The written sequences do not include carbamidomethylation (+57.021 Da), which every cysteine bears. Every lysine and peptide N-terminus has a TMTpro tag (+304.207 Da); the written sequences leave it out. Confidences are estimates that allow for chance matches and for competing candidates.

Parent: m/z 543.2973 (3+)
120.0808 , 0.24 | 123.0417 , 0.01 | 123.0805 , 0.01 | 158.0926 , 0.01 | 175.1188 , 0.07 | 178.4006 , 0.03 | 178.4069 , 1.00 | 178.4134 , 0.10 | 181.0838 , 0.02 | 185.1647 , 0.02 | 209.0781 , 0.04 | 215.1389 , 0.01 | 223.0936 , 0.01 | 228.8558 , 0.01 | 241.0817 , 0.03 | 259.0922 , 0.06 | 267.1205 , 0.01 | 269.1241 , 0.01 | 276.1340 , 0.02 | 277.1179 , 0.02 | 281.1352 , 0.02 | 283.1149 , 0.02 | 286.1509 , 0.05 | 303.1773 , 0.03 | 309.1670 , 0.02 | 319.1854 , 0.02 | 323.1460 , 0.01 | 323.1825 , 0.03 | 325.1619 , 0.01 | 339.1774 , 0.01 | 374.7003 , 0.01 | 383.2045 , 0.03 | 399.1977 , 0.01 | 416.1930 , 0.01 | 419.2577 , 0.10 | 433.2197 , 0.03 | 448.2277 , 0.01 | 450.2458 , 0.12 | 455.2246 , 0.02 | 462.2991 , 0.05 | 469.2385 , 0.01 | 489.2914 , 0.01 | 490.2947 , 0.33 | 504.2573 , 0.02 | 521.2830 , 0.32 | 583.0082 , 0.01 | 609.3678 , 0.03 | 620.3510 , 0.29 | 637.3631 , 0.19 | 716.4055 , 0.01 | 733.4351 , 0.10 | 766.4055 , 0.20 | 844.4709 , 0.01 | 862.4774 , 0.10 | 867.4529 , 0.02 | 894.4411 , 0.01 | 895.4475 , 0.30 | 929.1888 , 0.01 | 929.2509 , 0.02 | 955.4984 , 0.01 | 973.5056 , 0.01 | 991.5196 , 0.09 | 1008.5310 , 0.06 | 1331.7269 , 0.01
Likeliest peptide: NAFEELVAFQR 99%
PTMs: only the fixed ones
Calculated monoisotopic mass: 1626.8690 Da
Precursor error: +0.6 ppm
Cleavages seen: 10 of 10
Protein match: DNA replication licensing factor MCM3 (MCM3, P25205)
Position in protein: 68-78
Measured neutral mass: 1626.870 Da
Peptide ends: one end was not made by the enzyme
Residues the ladder does not order: none
Interpreted peaks: 490.2947: b2+, 521.2830: y4+, 895.4475: b5+, 620.3510: y5+, 120.0808: imm F, 766.4055: b4+, 637.3631: b3+, 450.2458: y3+, 733.4351: y6+, 419.2577: b1+, 862.4774: y7+, 991.5196: y8+, 175.1188: y1+, 259.0922: int(EE), 1008.5310: b6+, 462.2991: a2+, 286.1509: y2-NH3+, 241.0817: int(EE-H2O), 609.3678: a3+, 433.2197: y3-NH3+, 303.1773: y2+, 867.4529: a5+, 277.1179: int(FE), 276.1340: int(FQ), 504.2573: y4-NH3+, 844.4709: y7-H2O+, 973.5056: y8-H2O+, 716.4055: y6-NH3+, 158.0926: y1-NH3+

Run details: The sample comes from Homo sapiens. Proteins were cut into peptides with trypsin. Instrument: Orbitrap Fusion Lumos, HCD.